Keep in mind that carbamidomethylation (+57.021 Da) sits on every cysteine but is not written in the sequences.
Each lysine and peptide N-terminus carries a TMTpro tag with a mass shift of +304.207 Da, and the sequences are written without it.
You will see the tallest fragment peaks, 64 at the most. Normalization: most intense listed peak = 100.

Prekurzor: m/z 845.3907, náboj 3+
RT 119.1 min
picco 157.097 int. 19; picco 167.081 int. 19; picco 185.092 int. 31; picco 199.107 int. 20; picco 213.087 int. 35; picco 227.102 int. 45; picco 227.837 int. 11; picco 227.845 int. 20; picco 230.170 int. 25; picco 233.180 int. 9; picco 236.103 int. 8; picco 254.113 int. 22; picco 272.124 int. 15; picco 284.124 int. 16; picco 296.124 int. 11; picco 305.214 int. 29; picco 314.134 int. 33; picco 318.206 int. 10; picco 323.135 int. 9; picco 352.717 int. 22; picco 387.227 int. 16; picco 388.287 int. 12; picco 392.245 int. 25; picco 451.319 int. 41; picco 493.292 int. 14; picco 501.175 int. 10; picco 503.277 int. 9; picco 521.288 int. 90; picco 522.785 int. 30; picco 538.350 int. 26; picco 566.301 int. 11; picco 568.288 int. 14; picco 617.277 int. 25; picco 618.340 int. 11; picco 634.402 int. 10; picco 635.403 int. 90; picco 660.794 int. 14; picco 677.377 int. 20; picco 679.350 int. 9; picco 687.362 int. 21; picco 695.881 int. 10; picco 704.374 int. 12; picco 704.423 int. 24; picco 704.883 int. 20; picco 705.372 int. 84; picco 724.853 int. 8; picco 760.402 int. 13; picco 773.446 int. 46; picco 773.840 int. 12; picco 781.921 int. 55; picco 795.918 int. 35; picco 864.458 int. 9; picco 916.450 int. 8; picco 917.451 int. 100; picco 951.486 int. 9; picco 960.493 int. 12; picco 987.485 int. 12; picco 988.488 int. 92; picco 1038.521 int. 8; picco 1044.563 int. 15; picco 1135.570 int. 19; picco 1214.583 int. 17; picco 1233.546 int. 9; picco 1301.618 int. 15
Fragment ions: 451.319 [y1 +K] | 538.350 [y2 +S] | 635.403 [y3 +P] | 318.206 [y3 2+] | 1233.546 [y8] | 617.277 [y8 2+] | 660.794 [y9 2+ +S] | 773.840 [y11 2+ +PE] | 392.245 [b1 +S] | 521.288 [b2 +E] | 618.340 [b3 +P] | 705.372 [b4 +S] | 917.451 [b6 +PD] | 988.488 [b7 +A] | 1214.583 [b9 +PE] | 1301.618 [b10 +S] | 704.423 [y4-H3PO4] | 352.717 [y4-H3PO4 2+] | 864.458 [y5-H3PO4] | 951.486 [y6-H3PO4] | 1038.521 [y7-H3PO4] | 1135.570 [y8-H3PO4] | 568.288 [y8-H3PO4 2+] | 724.853 [y11-H3PO4 2+] | 503.277 [b2-H2O] | 687.362 [b4-H2O] | 493.292 [a2] | 677.377 [a4] | 960.493 [a7] | 157.097 [internal PS-CO] | 167.081 [internal PS-H2O] | 185.092 [internal PS] | 199.107 [internal EP-CO] | 213.087 [internal PD] | 227.102 [internal EP] | 254.113 [internal SPS-H2O] | 272.124 [internal SPS] | 284.124 [internal PDA] | 296.124 [internal EPS-H2O] | 314.134 [internal EPS] | 305.214 [cleaved tag]
Potential peptides:
1. SEPSPDAPESPSSCS[Phospho]PSK [99%]
Matched intensity: 74%
Bond coverage: 11 of 17
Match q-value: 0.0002
Measured neutral mass: 2533.150 Da

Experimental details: Organism: Homo sapiens. The sample: method: TMTpro 18-plex, Orbitrap HCD MS2. Digest: trypsin. Tandem mass spectra were obtained by HCD.